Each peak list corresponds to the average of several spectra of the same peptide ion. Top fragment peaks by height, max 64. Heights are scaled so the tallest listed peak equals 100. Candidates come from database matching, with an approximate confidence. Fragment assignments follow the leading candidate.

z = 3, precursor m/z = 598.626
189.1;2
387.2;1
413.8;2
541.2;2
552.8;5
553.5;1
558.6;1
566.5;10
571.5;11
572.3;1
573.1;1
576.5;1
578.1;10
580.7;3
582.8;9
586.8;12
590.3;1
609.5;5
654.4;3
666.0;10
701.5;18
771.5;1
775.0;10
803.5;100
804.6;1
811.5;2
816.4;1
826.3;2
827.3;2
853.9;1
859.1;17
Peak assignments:
826.3,y7
413.8,y7++
552.8,y9++ +YD
609.5,y10++ +I
666.0,y11++ +L
701.5,y12++ +A
775.0,y13++ +F
803.5,y14++ +G
Peptide matches:
#1 STGFALIYDSTESM(ox)KK (confidence 0.99)
Calculated monoisotopic mass: 1792.8553 Da | Protein match: Small ribosomal subunit protein eS24B (rps2402, O59865) | Order not shown by the fragments: S1-T2, Y8-D9, S10-K16

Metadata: The sample was taken from Schizosaccharomyces pombe. The spectra were recorded with CID fragmentation. Fragments were measured at unit resolution, so match them within 0.5 m/z.